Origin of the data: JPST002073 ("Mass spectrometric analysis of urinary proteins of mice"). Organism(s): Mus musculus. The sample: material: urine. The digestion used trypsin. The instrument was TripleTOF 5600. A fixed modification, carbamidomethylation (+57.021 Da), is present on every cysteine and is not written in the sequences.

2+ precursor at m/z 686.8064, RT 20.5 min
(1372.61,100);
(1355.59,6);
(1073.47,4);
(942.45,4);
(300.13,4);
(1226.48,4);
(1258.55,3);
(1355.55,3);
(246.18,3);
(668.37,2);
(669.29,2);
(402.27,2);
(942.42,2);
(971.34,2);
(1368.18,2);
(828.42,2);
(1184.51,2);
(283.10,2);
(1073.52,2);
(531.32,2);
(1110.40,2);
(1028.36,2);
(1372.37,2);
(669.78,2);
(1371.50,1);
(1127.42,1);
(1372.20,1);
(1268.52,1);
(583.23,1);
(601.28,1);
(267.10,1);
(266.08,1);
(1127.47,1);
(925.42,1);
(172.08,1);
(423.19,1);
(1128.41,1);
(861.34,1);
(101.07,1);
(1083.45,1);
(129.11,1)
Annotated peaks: 101.07 -> imm. Q, 172.08 -> b2, 246.18 -> y2, 283.10 -> b3-17, 300.13 -> b3, 402.27 -> y4, 531.32 -> y5, 601.28 -> y10^2, 668.37 -> y6, 925.42 -> y8-17, 942.45 -> y8, 971.34 -> b8, 1028.36 -> b9, 1073.47 -> y9, 1110.40 -> b10-17, 1127.42 -> b10, 1184.51 -> y10-17, 1258.55 -> y11, 1372.61 -> p
Candidates:
1. NGQMNCHEGVVK (very high, 99%)
Mods: only the fixed ones
Elemental formula: C54H89N19O19S2
Mass error: -3.0 ppm
Intensity explained: 77%
Cleavages seen: 9 of 11
Taxon: Mus musculus
Measured neutral mass: 1371.598 Da
Order not shown by the fragments: N5-C6, V11-K12